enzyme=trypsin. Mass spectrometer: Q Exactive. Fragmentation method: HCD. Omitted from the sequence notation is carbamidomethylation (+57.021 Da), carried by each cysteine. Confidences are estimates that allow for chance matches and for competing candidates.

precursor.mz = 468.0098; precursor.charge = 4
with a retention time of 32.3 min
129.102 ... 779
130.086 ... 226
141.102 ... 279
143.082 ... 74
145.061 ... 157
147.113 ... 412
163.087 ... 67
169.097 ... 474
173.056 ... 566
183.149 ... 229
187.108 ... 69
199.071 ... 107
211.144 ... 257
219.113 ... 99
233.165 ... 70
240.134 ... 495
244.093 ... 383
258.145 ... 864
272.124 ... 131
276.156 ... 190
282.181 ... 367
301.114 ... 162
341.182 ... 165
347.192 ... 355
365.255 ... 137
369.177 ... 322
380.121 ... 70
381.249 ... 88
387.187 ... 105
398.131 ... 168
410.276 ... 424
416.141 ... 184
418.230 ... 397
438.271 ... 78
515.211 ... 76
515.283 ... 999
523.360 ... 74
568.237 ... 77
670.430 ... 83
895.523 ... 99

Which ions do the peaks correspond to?
147.113 = y1 +K, 276.156 = y2 +E, 347.192 = y3 +A, 418.230 = y4 +A, 515.283 = y5 +P, 258.145 = y5++, 895.523 = y9, 173.056 = b2 +DG, 244.093 = b3 +A, 301.114 = b4 +G, 416.141 = b5 +D, 515.211 = b6 +V, 129.102 = y1-H2O, 130.086 = y1-NH3, 398.131 = b5-H2O, 568.237 = b7-H2O, 145.061 = a2, 141.102 = internal-PA-CO, 143.082 = internal-AA, 169.097 = internal-PA, 183.149 = internal-PL-CO, 211.144 = internal-PL, 219.113 = internal-AF, 240.134 = internal-PAA, 272.124 = internal-GDV, 282.181 = internal-PLA, 369.177 = internal-PAAE, 381.249 = internal-PLAV, 410.276 = internal-KPLA

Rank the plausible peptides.
DGAGDVAFIKPLAVPAAEK
P(correct): 99%
Other contenders: n/a

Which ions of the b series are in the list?
b2, b3, b4, b5 and b6.

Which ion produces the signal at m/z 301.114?
m/z 301.114 is identified as b4, representing the first 4 residues (DGAG), charge 1+.